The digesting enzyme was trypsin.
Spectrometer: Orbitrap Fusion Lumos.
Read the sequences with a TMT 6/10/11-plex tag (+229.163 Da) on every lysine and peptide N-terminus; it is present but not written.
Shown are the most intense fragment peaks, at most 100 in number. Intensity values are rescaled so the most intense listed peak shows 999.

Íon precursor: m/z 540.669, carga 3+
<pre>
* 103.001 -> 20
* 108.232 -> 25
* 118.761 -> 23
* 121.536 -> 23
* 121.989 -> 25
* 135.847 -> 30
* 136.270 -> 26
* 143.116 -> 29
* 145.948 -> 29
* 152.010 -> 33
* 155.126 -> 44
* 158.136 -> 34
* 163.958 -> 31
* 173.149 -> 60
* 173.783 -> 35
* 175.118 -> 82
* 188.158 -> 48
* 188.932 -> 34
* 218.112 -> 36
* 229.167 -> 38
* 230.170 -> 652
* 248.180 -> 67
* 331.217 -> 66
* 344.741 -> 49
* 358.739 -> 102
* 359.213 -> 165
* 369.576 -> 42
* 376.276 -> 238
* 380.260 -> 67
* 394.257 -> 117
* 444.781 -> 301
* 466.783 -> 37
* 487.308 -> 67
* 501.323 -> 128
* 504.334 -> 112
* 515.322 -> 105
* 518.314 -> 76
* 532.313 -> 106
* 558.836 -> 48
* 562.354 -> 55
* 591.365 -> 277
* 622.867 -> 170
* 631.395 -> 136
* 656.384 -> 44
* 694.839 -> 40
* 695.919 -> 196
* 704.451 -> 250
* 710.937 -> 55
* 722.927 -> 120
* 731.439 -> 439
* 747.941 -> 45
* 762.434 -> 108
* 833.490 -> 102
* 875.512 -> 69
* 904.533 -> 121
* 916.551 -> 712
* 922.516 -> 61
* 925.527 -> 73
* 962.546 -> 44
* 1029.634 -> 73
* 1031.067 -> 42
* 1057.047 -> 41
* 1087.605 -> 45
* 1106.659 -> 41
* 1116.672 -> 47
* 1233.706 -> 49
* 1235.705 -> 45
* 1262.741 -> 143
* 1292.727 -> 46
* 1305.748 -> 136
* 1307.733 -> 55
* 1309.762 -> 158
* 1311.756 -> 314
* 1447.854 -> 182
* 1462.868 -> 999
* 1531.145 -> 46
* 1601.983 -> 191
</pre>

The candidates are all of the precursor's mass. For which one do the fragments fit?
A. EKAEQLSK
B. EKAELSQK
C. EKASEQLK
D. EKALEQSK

B, i.e. EKAELSQK.

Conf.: 0.99
Ion assignments:
tag ion	230.170
a1	331.217
b2^2+	358.739
b1	359.213
y1	376.276
b3^2+	394.257
y2-NH3	487.308
y2	504.334
b5^2+	515.322
b6^2+	558.836
y3	591.365
b7^2+	622.867
y7^2+	631.395
y4	704.451
y5	833.490
y6	904.533
b4	916.551
b5	1029.634
b6	1116.672